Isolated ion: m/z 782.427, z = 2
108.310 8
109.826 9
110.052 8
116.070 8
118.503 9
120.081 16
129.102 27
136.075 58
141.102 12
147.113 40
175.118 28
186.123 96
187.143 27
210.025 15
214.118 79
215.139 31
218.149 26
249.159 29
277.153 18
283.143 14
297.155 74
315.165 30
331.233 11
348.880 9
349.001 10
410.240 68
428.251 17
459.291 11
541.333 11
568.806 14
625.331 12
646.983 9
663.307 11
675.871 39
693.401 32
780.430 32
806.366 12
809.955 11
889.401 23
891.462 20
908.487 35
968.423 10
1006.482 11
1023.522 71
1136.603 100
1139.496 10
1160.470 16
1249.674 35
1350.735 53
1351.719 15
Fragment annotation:
129.102: y1-H2O
147.113: y1
186.123: a2
187.143: internal-TI-CO
214.118: b2
215.139: internal-TI
218.149: y2
297.155: b3-H2O
315.165: b3
331.233: y3
410.240: b4-H2O
428.251: b4
459.291: y4
541.333: b5
568.806: y10^2
675.871: y12^2
693.401: y6
780.430: y7
891.462: y8-NH3
908.487: y8
1023.522: y9
1136.603: y10
1350.735: y12
Call: NVTILDQSPHQLAK 0.99
Calculated monoisotopic mass: 1562.8417 Da; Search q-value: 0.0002; Protein match: MPBQ/MBSQ family SAM-binding methyltransferase profile domain-containing protein (AXG93_2852s1000, A0A176WL72); Observed mass: 1562.839 Da; Order taken from the database: N1-V2, P9-H10

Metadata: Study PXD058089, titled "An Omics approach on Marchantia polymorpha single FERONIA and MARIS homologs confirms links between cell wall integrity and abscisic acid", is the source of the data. The sample under study is from Marchantia polymorpha. Proteolysis was carried out with trypsin. Acquired on Q Exactive Plus with HCD.